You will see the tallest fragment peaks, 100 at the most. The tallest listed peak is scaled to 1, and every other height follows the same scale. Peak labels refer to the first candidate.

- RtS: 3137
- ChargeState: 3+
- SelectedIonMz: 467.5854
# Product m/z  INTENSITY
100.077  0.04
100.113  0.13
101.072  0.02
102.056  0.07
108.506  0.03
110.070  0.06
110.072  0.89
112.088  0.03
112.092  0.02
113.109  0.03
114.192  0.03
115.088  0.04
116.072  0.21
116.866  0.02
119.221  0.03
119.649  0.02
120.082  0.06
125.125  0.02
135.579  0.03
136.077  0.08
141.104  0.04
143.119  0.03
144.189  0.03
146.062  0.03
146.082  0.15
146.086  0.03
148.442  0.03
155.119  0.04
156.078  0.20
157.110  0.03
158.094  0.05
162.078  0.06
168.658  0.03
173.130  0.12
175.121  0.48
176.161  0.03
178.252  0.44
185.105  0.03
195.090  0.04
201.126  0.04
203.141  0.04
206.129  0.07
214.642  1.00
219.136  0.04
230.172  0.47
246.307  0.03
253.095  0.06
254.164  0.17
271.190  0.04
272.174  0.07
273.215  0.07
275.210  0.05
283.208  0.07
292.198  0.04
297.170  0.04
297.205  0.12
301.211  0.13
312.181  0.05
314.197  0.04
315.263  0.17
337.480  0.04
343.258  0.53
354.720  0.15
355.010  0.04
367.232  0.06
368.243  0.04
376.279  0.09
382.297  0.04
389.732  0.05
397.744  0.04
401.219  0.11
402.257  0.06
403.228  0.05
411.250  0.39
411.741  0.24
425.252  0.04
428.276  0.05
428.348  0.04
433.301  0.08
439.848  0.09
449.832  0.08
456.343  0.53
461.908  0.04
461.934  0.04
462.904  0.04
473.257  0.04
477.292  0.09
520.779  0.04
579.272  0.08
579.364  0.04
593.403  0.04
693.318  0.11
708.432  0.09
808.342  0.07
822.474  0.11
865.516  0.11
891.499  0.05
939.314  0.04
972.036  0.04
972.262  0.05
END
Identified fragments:
  175.121 y1
  428.276 y3
  214.642 y3^2
  579.272 y4
  693.318 y5
  808.342 y6
  343.258 b1
  456.343 b2
  593.403 b3
  297.205 b3^2
  708.432 b4
  354.720 b4^2
  822.474 b5
  411.741 b5^2
  157.110 y1-H2O
  158.094 y1-NH3
  314.197 y2-NH3
  411.250 y3-NH3
  206.129 y3-NH3^2
  403.228 b5-NH3^2
  315.263 a1
  428.348 a2
  461.908 prec-NH3^3
  253.095 internal HD
  254.164 internal PR
  110.072 imm. H
  112.088 imm. R-NH3
  230.172 tag ion
Match: [TMT6plex]-LLHDNC[Trioxidation]PRR [very likely]
Error: +10.7 ppm | Share of listed intensity explained: 58% | Source protein: Hydrogenase (NiFe) small subunit HydA (Dhaf_2743, B8FWF7) | Protein's organism: Desulfitobacterium hafniense | Neutral mass: 1399.734 Da | Order taken from the database: P7-R8

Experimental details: In terms of species, the sample is from Desulfitobacterium hafniense DCB-2. Recorded for this sample: strain: DCB-2; material: cells; extract: OFF-Gel peptide fraction; fraction: 10. Peptides were generated by digestion with trypsin. The instrument in this experiment was Orbitrap Fusion Lumos; ions were fragmented by HCD.